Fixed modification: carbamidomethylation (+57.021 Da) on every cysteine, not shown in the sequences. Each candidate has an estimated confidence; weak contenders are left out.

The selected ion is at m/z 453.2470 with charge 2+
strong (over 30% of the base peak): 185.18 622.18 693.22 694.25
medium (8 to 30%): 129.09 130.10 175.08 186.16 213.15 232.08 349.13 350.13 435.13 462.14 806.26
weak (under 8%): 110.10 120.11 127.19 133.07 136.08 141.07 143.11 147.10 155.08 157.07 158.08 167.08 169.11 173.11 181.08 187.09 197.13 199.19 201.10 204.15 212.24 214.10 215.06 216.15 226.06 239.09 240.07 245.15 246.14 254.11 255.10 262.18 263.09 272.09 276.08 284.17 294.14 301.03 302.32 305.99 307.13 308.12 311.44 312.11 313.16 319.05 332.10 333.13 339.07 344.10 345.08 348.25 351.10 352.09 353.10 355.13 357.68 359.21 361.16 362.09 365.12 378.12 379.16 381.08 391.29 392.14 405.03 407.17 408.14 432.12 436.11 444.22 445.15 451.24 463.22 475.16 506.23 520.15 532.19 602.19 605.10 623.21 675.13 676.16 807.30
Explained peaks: 175.08: y1 +R, 262.18: y2 +S, 349.13: y3 +S, 462.14: y4 +I, 232.08: y4^2, 622.18: y5 +C, 693.22: y6 +A, 806.26: y7 +L, 213.15: b2 +VL, 284.17: b3 +A, 185.18: a2, 463.22: y4 isotope, 623.21: y5 isotope, 694.25: y6 isotope, 807.30: y7 isotope
First choice: VLACISSR (prob. 0.99)
Modified residues: only the fixed ones
Chemical formula: C37H68N12O12S
Calculated mass: 904.4800 Da
Mass error: -0.7 ppm
Bond coverage: 7 of 7
Neutral mass: 904.479 Da

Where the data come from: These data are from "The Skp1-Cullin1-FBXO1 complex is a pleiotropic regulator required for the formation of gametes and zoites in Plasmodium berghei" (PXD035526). The sample was obtained from Plasmodium berghei anka. Fragment masses are of low resolution, good to about 0.5 m/z.